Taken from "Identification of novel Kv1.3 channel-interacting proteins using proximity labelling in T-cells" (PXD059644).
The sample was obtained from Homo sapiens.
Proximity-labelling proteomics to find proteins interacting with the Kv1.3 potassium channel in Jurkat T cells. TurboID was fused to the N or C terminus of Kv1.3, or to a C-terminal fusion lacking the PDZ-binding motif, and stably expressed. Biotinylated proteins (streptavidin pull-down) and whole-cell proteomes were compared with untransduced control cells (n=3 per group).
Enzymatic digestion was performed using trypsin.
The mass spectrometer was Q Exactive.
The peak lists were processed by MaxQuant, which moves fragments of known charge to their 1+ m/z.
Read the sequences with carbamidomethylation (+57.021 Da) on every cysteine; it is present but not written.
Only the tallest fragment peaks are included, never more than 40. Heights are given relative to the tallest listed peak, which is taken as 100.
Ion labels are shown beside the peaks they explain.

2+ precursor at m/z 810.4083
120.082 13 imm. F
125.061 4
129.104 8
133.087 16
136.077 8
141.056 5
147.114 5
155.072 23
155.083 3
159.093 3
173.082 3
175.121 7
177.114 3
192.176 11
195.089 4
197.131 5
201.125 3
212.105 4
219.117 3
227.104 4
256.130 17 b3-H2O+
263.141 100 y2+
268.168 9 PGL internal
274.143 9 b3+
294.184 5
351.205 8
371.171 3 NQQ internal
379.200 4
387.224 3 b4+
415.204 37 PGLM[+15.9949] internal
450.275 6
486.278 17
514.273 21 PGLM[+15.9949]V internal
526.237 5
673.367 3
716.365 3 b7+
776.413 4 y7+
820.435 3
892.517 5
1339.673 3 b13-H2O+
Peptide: SSVLSNQQPGLM[+15.9949]VPF (prob. 0.50); else SSVLSNQQP[+15.9949]GLMVPF (prob. 0.30)
The fragments leave the site open.
Measured neutral mass: 1618.802 Da